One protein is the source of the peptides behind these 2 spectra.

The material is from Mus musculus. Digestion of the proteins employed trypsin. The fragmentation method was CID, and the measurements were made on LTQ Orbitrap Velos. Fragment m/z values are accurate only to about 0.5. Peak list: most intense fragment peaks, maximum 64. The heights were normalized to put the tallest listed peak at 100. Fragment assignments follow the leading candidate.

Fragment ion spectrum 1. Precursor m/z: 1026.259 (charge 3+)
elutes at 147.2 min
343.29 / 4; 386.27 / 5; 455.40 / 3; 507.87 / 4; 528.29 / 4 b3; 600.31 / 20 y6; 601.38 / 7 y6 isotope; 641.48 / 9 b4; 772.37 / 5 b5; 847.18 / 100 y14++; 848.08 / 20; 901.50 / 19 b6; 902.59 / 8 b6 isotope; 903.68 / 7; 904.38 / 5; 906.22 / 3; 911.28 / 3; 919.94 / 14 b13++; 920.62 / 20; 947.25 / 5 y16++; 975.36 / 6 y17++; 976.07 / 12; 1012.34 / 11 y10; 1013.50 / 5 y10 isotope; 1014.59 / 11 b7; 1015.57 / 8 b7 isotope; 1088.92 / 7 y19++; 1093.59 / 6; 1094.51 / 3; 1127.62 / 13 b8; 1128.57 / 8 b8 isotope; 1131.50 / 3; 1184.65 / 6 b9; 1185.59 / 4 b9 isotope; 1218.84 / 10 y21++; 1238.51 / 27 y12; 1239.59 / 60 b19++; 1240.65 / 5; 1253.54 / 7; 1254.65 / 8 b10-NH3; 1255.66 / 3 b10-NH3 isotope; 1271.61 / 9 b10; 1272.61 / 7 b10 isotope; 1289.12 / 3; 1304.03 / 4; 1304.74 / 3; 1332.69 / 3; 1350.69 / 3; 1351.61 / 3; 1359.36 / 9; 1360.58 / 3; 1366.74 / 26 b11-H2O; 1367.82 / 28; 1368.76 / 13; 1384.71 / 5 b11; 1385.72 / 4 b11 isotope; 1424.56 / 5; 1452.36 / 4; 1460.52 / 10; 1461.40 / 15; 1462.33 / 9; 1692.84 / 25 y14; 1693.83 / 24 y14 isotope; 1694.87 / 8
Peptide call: (+229.16)-LQGIMELLGSIPK(+229.16)PEPVTDVSAPAR (confidence 99%)

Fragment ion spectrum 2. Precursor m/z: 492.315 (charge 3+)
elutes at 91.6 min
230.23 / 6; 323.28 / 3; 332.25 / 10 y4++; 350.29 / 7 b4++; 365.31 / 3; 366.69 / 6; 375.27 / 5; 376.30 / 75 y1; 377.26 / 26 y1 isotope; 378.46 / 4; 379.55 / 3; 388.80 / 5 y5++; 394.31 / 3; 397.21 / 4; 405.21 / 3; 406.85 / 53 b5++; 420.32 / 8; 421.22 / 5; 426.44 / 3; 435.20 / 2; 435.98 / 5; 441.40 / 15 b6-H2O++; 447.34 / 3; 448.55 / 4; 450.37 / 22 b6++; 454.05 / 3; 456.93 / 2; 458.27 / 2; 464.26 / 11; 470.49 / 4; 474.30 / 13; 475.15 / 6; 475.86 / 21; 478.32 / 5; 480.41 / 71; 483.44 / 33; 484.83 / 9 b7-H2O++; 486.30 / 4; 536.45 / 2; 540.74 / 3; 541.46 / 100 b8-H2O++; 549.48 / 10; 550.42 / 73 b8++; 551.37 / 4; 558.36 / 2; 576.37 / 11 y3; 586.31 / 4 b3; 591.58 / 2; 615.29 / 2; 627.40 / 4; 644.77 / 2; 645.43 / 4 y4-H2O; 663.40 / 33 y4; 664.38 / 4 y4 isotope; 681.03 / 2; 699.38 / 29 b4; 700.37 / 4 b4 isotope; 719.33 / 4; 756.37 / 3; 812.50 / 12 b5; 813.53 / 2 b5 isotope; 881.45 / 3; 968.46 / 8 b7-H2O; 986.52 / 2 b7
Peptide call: (+229.16)-LENIISSLK(+229.16) (confidence 99%)

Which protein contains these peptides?
Intermembrane lipid transfer protein VPS13A (Vps13a, Q5H8C4).